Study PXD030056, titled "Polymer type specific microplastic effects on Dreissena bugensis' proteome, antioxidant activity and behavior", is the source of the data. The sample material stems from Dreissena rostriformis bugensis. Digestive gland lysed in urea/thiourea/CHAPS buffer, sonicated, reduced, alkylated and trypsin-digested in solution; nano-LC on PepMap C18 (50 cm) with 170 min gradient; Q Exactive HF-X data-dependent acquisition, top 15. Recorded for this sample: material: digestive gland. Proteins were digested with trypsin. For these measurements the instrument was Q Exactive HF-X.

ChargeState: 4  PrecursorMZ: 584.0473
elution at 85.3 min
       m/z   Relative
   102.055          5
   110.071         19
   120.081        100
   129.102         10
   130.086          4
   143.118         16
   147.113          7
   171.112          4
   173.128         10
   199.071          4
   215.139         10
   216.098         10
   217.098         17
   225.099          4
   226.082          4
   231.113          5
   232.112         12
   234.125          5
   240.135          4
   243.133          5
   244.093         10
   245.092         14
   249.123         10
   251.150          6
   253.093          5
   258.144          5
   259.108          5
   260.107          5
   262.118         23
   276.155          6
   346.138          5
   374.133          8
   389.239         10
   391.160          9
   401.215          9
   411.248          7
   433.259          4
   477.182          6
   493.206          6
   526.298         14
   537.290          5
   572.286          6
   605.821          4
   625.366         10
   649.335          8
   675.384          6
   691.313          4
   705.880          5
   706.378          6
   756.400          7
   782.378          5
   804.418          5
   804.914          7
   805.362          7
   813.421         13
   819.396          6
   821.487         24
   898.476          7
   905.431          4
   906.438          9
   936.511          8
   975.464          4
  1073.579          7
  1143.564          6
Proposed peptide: FNEFGLNTLSHHDPVVHLEK [very strong]
Formula: C106H157N29O31
Explained intensity: 77%
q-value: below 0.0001
Source protein: Transglutaminase-like domain-containing protein (DPMN_165243, A0A9D4EVQ6)
Residues: 1096-1115
Peaks accounted for:
| m/z | ion |
|---|---|
| 120.081 | Imm-F |
| 821.487 | y7+ |
| 262.118 | b2+ |
| 110.071 | Imm-H |
| 143.118 | int(GL-CO) |
| 526.298 | y4+ |
| 245.092 | b2-NH3+ |
| 813.421 | y14++ |
| 129.102 | y1-H2O+ |
| 625.366 | y5+ |
| 389.239 | y3+ |
| 216.098 | int(NT) |
| 244.093 | int(NE) |
| 215.139 | int(TL) |
| 391.160 | b3+ |
| 374.133 | b3-NH3+ |
| 936.511 | y8+ |
| 649.335 | y11++ |
| 804.914 | y14-NH3++ |
| 1073.579 | y9+ |
| 756.400 | y13++ |
| 411.248 | y7++ |
| 898.476 | y16++ |
| 147.113 | y1+ |
| 251.150 | int(HL) |
| 675.384 | int(PVVHLE) |
| 276.155 | y2+ |
| 477.182 | int(SHHD) |
| 706.378 | y12++ 13C |
| 258.144 | y2-H2O+ |
| 705.880 | y12++ |
| 234.125 | a2+ |
| 102.055 | Imm-E |
| 537.290 | y9++ |
| 253.093 | int(HD) |
| 243.133 | int(LE) |
| 804.418 | y14-H2O++ |
| 171.112 | int(GL) |
| 691.313 | b6-NH3+ |
| 605.821 | y10++ |
| 225.099 | int(SH) |
| 130.086 | y1-NH3+ |
| 226.082 | int(NE-H2O) |
| 433.259 | int(PVVH) |